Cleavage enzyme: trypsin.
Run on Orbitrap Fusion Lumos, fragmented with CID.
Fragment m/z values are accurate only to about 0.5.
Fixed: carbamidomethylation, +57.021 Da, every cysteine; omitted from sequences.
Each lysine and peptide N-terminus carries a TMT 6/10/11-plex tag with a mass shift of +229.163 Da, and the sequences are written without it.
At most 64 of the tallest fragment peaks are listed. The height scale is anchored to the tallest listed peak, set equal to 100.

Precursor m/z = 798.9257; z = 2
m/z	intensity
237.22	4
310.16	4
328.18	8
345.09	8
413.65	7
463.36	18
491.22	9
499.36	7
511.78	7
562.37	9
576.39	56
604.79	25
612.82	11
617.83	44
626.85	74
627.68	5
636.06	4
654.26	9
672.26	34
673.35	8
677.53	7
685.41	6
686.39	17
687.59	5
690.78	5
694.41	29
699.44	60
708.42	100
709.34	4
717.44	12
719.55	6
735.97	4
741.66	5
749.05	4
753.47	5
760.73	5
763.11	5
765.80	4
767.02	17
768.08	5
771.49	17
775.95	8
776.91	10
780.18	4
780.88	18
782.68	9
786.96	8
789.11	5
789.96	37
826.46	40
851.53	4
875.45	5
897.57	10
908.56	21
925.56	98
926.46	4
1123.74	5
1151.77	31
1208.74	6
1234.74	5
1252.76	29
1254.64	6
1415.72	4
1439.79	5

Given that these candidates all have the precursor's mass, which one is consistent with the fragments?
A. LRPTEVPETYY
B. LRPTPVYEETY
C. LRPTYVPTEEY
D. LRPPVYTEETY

A: LRPTEVPETYY. Per candidate, the matched b and y ions number 17 for A, 5 for B, 5 for C and 5 for D.

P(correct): 99%
Ions assigned: 328.18 y2-NH3, 345.09 y2, 463.36 b6 2+, 499.36 b2, 576.39 b8 2+, 626.85 b9 2+, 654.26 y5-H2O, 672.26 y5, 673.35 y5 iso1, 708.42 b10 2+, 753.47 y6-H2O, 771.49 y6, 789.96 precursor-H2O 2+, 826.46 b5, 897.57 a6, 908.56 b6-NH3, 925.56 b6, 926.46 b6 iso1, 1123.74 a8, 1151.77 b8, 1234.74 b9-H2O, 1252.76 b9, 1254.64 y10, 1415.72 b10